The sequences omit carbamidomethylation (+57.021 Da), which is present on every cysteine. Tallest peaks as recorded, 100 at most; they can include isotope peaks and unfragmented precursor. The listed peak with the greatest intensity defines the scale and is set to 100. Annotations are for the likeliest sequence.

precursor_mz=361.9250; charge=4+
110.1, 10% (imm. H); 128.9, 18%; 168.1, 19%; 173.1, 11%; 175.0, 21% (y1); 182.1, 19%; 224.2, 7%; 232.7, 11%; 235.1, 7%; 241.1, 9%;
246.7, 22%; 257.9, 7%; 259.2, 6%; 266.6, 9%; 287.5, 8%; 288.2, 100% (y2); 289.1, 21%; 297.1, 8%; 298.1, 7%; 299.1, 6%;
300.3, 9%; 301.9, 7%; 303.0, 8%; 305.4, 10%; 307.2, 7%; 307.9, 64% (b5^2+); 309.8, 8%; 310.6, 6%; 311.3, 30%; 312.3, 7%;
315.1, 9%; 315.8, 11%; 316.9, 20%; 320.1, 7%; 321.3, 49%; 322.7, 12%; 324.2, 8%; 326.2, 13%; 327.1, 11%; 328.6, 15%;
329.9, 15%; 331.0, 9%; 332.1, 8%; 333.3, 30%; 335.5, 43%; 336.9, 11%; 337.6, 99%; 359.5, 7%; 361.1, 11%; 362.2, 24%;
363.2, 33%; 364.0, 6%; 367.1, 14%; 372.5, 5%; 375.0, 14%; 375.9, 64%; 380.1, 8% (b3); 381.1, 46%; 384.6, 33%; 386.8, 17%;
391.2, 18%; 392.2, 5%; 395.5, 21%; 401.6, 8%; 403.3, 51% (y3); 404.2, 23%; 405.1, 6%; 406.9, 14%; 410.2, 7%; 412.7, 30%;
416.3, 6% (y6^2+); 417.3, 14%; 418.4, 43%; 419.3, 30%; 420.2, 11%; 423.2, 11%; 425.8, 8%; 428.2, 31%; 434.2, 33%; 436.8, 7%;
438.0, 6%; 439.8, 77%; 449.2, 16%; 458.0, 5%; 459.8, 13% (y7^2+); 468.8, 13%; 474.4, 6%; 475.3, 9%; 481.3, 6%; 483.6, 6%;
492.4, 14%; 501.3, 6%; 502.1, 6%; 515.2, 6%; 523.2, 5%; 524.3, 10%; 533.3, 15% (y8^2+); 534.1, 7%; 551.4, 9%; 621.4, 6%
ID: [+42.0106]-SIHFSGY[+79.9663]KDLR 0.60 / [+42.0106]-SIHFS[+79.9663]GYKDLR 0.15 / S[+79.9663]IHFSGYK[+42.0106]DLR 0.15
These differ only in where the modification sits.

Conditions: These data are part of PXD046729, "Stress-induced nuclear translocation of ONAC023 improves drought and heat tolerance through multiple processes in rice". Material from Oryza sativa was analysed. Seedlings crosslinked with EGS and formaldehyde, proteins extracted and immunoprecipitated with anti-FLAG magnetic beads, eluted, briefly run on SDS-PAGE, in-gel trypsin digestion; LC-MS/MS on Orbitrap Velos Pro. Conditions of this sample: strain: Zhonghua 11 (japonica); material: seedlings; extract: anti-FLAG immunoprecipitation, in-gel trypsin digest. The measurements were made on LTQ Orbitrap Velos. Expect fragment mass errors of up to 0.5 m/z.